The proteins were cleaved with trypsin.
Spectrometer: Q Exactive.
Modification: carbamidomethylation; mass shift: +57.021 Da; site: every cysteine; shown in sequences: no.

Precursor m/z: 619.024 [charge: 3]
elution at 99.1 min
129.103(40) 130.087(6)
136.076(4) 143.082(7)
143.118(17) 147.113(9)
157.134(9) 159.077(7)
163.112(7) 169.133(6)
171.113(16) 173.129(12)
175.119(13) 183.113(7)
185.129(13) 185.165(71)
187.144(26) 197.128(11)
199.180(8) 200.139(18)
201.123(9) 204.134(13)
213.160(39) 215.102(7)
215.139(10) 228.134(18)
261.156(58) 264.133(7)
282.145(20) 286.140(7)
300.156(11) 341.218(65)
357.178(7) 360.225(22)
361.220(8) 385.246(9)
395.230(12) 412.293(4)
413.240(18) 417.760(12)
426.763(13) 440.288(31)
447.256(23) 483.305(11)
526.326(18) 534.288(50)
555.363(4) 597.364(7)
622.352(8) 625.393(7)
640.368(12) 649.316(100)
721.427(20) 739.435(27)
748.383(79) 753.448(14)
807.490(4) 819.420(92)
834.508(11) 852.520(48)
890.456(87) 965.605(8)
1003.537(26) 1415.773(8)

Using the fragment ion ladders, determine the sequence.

Given a precursor m/z of 619.024 and a charge of 3+, the neutral mass equals 1854.050 Da.

y series, reading in from the C-terminus, initial value water plus a proton (19.018):
y1 147.113: +128.095 = K
y2 204.134: +57.021 = G
y3 261.156: +57.022 = G
y4 360.225: +99.069 = V
y5 447.256: +87.031 = S
y6 534.288: +87.032 = S
y7 649.316: +115.028 = D
y8 748.383: +99.067 = V
y9 819.420: +71.037 = A
y10 890.456: +71.036 = A
y11 1003.537: +113.081 = L/I
y 1415.773: +412.236 = a stretch that the mass alone does not identify
Difference between MH+ and the last y ion: 439.28 = a stretch that the mass alone does not identify

We read the b series from the N-terminus, starting from a proton (1.007):
b2 213.160: +212.153 = maybe L/I + V; order not shown
b3 341.218: +128.058 = Q
b4 440.288: +99.070 = V
b 739.435: +299.147 = maybe L/I + W; order not shown
b 852.520: +113.085 = L/I
b 965.605: +113.085 = L/I

Reading, N- to C-terminus: [212.153]QV[299.147]LLAAVDSSVGGK (unresolved stretches are given as masses). Read L as L or I.

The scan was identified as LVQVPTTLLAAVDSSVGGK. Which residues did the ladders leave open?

- LV: calculated 212.152, observed 212.153
- PTT: calculated 299.148, observed 299.147
Its calculated mass is 1854.046 Da, and the precursor gives 1854.050.

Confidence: secure
Ions assigned:
- y1, 147.113
- y2, 204.134
- y3, 261.156
- y4, 360.225
- y5, 447.256
- y6, 534.288
- y7, 649.316
- y8, 748.383
- y9, 819.420
- y10, 890.456
- y11, 1003.537
- y15, 1415.773
- b2, 213.160
- b3, 341.218
- b4, 440.288
- b7, 739.435
- b8, 852.520
- b9, 965.605
- y1-H2O, 129.103
- y1-NH3, 130.087
- b7-H2O, 721.427
- b8-H2O, 834.508
- a2, 185.165
- a4, 412.293
- int. AA, 143.082
- int. AV-CO, 143.118
- int. LA-CO, 157.134
- int. VP-CO, 169.133
- int. AV, 171.113
- int. LA, 185.129
- int. TL-CO, 187.144
- int. VP, 197.128
- int. VQ-CO, 200.139
- int. VD, 215.102
- int. TL, 215.139
- int. VQ, 228.134
- int. PTT-H2O, 282.145
- int. AVD, 286.140
- int. PTT, 300.156
- int. AAVD, 357.178
- int. PTTL, 413.240
- int. PTTLL, 526.326
- int. PTTLLA, 597.364